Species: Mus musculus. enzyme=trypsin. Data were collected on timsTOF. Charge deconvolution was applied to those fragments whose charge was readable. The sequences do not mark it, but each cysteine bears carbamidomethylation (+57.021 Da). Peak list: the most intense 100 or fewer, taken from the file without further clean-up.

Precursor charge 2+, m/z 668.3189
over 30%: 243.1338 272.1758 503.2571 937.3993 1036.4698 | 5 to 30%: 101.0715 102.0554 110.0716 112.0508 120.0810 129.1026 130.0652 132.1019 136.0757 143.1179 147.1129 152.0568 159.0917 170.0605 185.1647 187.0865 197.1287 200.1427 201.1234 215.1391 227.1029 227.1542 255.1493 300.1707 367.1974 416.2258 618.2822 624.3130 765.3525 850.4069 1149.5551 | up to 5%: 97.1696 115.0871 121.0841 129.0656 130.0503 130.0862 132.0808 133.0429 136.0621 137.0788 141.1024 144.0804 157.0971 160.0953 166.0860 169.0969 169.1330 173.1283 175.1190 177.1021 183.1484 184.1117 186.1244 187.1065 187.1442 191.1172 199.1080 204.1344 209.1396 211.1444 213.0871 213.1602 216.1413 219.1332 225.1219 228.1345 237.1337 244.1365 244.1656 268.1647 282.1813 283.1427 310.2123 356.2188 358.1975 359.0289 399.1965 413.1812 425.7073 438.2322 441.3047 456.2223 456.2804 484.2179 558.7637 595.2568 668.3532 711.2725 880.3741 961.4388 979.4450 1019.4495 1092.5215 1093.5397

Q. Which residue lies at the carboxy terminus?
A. It is arginine (R).

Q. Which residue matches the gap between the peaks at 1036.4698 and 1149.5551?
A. The distance between the peaks is 113.0853, which fits the residue mass of leucine or isoleucine (L/I), 113.0841.

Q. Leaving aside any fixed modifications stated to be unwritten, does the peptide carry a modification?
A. Modifications to report: none.

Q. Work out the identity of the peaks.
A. 175.1190 is y1 +R, 416.2258 is y4 +PSG, 503.2571 is y5 +S, 618.2822 is y6 +D, 765.3525 is y7 +F, 880.3741 is y8 +D, 937.3993 is y9 +G, 1036.4698 is y10 +V, 1149.5551 is y11 +I, 300.1707 is b2 +WI, 399.1965 is y4-NH3, 1019.4495 is y10-NH3, 272.1758 is a2, 129.1026 is int(VG-CO), 157.0971 is int(VG), 185.1647 is int(IV-CO), 213.1602 is int(IV), 120.0810 is imm(F), 159.0917 is imm(W), 121.0841 is imm(F) iso1, 160.0953 is imm(W) iso1

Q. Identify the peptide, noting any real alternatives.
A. WIVGDFDSPSGR
Conf.: confident, 99%